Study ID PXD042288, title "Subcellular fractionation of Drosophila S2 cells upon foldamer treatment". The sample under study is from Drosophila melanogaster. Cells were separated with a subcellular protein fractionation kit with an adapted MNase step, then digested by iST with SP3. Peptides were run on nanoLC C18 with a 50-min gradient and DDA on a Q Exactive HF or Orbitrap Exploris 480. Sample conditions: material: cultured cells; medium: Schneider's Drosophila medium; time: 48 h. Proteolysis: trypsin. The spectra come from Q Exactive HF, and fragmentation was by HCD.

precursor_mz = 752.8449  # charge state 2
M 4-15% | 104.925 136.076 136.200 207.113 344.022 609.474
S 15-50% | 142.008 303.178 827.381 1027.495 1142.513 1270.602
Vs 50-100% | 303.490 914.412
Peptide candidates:
* AYGADLSGTNHDQR [probable, 90%]
Mods: none | Chemical formula: C61H93N21O24 | Calculated monoisotopic mass: 1503.6702 Da | Mass error: +3.3 ppm | Explained intensity: 56% | Backbone bonds with an ion: 6 of 13 | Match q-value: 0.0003 | From protein: asparaginase (CG-6428, Q9W4N6) | Residues: 466-479 | Precursor neutral mass: 1503.675 Da
Ions assigned:
136.076 → imm(Y)
207.113 → a2+
303.178 → y2+
827.381 → y7+
914.412 → y8+
1027.495 → y9+
1142.513 → y10+
1270.602 → y12+